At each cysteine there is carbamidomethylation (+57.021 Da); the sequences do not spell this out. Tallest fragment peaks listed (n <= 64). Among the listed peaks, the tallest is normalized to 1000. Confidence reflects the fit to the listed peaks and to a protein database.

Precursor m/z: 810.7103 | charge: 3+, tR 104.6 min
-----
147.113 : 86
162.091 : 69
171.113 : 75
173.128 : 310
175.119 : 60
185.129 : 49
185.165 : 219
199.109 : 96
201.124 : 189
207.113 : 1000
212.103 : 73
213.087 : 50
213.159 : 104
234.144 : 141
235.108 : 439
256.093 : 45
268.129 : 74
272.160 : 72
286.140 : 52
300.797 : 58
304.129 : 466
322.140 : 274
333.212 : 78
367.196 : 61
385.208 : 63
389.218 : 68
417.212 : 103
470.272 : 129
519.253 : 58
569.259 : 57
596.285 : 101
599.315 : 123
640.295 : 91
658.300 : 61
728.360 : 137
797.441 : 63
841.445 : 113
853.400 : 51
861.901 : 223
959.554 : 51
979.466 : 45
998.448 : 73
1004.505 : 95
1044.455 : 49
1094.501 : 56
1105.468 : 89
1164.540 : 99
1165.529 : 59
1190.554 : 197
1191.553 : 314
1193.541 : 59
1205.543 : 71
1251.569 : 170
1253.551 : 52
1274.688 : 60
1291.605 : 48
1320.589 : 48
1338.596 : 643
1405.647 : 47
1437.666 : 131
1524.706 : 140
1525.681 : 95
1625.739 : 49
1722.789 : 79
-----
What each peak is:
y1 +K	147.11
y2 +S	234.14
y3 +V	333.21
y4 +H	470.27
y5 +E	599.32
y6 +E	728.36
y7 +L	841.45
y8 +Y	1004.51
y9 +C	1164.54
y10 +S	1251.57
y11 +S	1338.60
y12 +V	1437.67
y13 +S	1524.71
y14 +T	1625.74
y15 +P	1722.79
y15++	861.90
y18++ +ASD	998.45
b2 +SF	235.11
b3 +S	322.14
y11-H2O	1320.59
y15-NH3++	853.40
b3-H2O	304.13
b4-H2O	417.21
a2	207.11
int PT-CO	171.11
int SI-CO	173.13
int IA	185.13
int PT	199.11
int SI	201.12
int DP	213.09
int PTS-H2O	268.13
int SIA	272.16
int PTS	286.14
int PTSV	385.21
Peptide matches: {"SFSIASDPTSVSSCYLEEHVSK": "99%"}
Calculated monoisotopic mass: 2429.1057 Da; Mass error: +1.4 ppm; Protein match: Cytochrome P450 1A2 (Cyp1a2, P04799); Order not fixed by the main ion series: S1-F2, A5-D7

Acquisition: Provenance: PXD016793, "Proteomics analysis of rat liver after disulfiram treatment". Sample: Rattus norvegicus. The sample: strain: Sprague-Dawley; material: liver; treatment: none (standard diet alone); dose: 0 mg/kg body weight; medium: standard diet; time: 12 weeks. Peptides were produced with trypsin as the protease. How were the spectra acquired? On Q Exactive, using HCD.